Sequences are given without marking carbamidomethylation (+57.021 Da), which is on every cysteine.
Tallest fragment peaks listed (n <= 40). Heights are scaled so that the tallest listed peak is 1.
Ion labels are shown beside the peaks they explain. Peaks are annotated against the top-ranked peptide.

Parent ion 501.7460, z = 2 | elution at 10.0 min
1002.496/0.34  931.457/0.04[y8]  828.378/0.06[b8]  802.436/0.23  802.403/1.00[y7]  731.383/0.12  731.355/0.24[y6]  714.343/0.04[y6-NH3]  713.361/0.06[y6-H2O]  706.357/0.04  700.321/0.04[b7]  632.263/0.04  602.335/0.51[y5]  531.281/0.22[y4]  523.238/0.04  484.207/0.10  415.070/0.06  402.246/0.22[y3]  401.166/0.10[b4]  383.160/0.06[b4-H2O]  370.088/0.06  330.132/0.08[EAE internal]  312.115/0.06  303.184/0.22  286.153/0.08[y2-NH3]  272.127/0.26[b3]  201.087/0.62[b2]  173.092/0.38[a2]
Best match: AEAEAEVQR
Match confidence: confident, 99%
Modifications: none; Precursor error: -0.3 ppm; Bond coverage: 8 of 8; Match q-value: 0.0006; Measured neutral mass: 1001.477 Da

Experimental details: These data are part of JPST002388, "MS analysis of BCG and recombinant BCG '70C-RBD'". Experimental condition: organism: Mycobacterium bovis BCG; medium: Sauton medium; extract: SDS-PAGE gel band, in-gel trypsin digest. Digestion enzyme: trypsin. Spectra from TripleTOF 5600.